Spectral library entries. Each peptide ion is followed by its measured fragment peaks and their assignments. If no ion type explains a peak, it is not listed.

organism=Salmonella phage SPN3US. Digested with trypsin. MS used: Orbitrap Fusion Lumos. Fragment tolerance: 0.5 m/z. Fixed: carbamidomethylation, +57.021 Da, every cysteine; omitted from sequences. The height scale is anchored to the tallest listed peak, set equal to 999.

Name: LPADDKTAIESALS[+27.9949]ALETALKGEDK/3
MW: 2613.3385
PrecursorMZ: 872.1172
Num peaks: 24
129.11 351 y1-18
147.14 204 y1
183.22 294 a2
211.13 258 b2
262.25 360 y2
397.28 248 b4
448.21 463 y4
512.25 322 b5
558.33 223 y5-18
576.34 280 y5
606.78 381 b12^2
640.37 220 b6
689.47 317 y6
712.06 232 b14-18^2
723.32 205 b7-18 or b21^3
760.46 219 y7
812.39 408 b8
834.58 476 y24^3
861.65 569 y8
866.27 311 parent-18^3
925.48 284 b9
990.47 999 y9
991.46 302 y9+i
1103.60 492 y10
How sure: probable, 85%